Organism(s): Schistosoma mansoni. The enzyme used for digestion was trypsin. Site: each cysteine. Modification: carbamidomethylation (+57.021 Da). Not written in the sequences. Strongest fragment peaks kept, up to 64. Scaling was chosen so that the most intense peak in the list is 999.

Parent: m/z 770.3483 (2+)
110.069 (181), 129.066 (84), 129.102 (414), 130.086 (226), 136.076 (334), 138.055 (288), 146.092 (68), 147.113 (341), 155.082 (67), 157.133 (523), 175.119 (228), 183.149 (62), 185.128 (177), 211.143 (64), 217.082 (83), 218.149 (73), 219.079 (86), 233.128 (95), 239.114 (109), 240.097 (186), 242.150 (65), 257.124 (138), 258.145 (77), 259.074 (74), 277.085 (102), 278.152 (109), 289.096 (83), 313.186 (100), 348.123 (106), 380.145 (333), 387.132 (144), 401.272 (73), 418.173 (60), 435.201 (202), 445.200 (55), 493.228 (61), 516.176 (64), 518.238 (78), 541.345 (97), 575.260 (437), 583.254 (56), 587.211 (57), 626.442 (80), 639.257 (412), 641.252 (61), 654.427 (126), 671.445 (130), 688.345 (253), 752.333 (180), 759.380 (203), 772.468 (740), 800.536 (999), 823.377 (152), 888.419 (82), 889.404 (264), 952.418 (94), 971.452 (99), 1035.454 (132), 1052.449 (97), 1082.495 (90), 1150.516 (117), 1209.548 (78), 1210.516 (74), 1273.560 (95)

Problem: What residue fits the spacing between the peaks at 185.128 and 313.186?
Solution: The residue matching the gap of 128.058 is glutamine (Q), residue mass 128.059.

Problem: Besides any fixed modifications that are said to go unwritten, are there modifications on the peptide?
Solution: The answer is yes: oxidation on M5 and oxidation on M10.

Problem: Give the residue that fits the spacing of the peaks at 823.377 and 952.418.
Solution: The gap is 129.041, which matches glutamate (E), residue mass 129.043.

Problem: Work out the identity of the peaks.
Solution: 147.113 (y1); 435.201 (y3); 639.257 (y5); 823.377 (y7); 952.418 (y8); 185.128 (b2); 313.186 (b3); 129.102 (y1-18); 130.086 (y1-17); 258.145 (y2-17); 418.173 (y3-17); 518.238 (y4-64); 575.260 (y5-64); 688.345 (y6-64); 759.380 (y7-64); 888.419 (y8-64); 1035.454 (y9-64); 157.133 (a2); 242.150 (internal ALG); 348.123 (internal M[Oxidation]EA)

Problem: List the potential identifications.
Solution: AIQQM[Oxidation]EALGM[Oxidation]CQK
Assignment confidence: firm

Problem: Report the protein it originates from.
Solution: Small ribosomal subunit protein eS19 (G4VR71), residues 102 to 114 (shared; other genes: 2).

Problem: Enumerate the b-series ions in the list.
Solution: b2 and b3.

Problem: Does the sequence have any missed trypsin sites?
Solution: None present.